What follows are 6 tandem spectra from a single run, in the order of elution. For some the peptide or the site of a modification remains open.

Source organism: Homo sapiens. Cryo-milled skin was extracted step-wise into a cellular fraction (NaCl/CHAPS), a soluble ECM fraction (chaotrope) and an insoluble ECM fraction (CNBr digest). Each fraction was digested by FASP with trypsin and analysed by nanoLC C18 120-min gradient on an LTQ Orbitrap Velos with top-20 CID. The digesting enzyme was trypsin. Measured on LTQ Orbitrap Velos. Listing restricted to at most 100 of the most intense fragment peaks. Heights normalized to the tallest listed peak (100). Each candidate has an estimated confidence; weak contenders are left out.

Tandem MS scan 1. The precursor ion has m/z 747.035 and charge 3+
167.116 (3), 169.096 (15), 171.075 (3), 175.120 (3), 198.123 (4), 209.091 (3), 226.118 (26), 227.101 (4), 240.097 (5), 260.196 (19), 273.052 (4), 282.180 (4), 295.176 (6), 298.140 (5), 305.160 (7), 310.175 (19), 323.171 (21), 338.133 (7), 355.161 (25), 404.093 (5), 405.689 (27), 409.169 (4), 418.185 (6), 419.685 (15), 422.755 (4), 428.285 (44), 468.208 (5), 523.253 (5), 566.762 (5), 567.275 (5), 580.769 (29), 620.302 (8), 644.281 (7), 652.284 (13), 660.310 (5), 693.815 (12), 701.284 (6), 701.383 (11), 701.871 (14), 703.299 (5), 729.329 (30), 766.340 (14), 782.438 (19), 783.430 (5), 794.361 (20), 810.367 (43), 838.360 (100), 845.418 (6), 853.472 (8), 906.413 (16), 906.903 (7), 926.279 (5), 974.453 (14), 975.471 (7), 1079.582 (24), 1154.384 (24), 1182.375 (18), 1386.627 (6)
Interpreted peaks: 169.10 [int AP], 198.12 [int PQ-CO], 209.09 [int PE-H2O], 226.12 [int PQ], 227.10 [int PE], 260.20 [y2], 282.18 [int PAL], 298.14 [int PEA], 323.17 [int PPQ], 355.16 [int QPE], 418.19 [b3], 419.69 [b7++], 428.29 [y4], 468.21 [b8++], 523.25 [int PQPEA], 580.77 [b10++], 620.30 [int PPQPEA], 644.28 [b5], 693.82 [b12++], 701.38 [y13++], 729.33 [b13++], 782.44 [y7], 810.37 [a7], 838.36 [b7], 853.47 [y8], 906.41 [b16++], 1079.58 [y10], 1386.63 [b12]
Peptide: TC(+57.02)RPEGHPPQPEAPQEPALK [90%]

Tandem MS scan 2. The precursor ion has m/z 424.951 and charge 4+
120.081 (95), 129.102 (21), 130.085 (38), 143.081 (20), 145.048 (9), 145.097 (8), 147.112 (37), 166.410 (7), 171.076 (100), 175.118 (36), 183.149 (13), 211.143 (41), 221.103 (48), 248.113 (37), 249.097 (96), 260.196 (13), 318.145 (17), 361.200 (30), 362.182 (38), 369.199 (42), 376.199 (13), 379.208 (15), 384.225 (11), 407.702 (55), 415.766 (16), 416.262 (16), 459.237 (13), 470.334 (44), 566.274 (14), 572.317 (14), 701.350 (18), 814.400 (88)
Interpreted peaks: no assignments
Peptide: unassigned

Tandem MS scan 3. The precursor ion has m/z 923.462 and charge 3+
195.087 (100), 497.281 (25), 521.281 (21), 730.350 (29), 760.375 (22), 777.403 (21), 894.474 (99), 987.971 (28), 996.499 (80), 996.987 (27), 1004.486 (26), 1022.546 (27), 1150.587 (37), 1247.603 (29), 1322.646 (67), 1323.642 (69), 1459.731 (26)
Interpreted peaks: 195.09 [b2], 497.28 [y5], 730.35 [y16++], 760.38 [b8-NH3], 777.40 [b8], 894.47 [y10], 987.97 [y22-NH3++], 996.50 [y22++], 1022.55 [y12], 1150.59 [y13], 1247.60 [y14-H2O], 1322.65 [y15], 1323.64 [y15 M+1], 1459.73 [y16]
Peptide: GHNGLQGLPGIAGHHGDQGAPGSVGPAGPR [90%]

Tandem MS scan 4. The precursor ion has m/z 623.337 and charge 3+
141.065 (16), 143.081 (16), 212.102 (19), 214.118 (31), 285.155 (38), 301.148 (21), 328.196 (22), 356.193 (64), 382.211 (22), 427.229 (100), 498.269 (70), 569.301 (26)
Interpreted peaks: 143.08 [int AA], 427.23 [b4], 498.27 [b5], 569.30 [b6]
Peptide: LGQQAARQRAELEELR [40%]

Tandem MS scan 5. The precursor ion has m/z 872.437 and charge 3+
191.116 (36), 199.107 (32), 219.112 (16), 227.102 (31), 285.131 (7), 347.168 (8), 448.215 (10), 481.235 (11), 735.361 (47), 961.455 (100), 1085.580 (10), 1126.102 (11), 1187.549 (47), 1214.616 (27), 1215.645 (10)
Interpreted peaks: 191.12 [a2], 199.11 [int TP], 219.11 [b2], 227.10 [int PE], 347.17 [y3], 448.22 [y4], 481.24 [y9++], 735.36 [y7], 961.46 [y9], 1085.58 [b10], 1187.55 [y11], 1214.62 [b11]
Peptide: AFLGALLDHFEITPEPETSVTGDR [90%]

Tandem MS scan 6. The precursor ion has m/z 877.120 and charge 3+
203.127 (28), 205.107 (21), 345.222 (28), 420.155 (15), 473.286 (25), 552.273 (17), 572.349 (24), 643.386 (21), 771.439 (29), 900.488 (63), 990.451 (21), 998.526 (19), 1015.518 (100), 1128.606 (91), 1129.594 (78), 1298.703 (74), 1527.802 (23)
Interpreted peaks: 345.22 [y3], 420.16 [b5], 473.29 [y4], 572.35 [y5], 643.39 [y6], 771.44 [y7], 900.49 [y8], 990.45 [b11], 1015.52 [y9], 1128.61 [y10], 1298.70 [y12]
Peptide: SM(+15.99)GGAVSAAELLEVGILDEQAVQGLR [90%]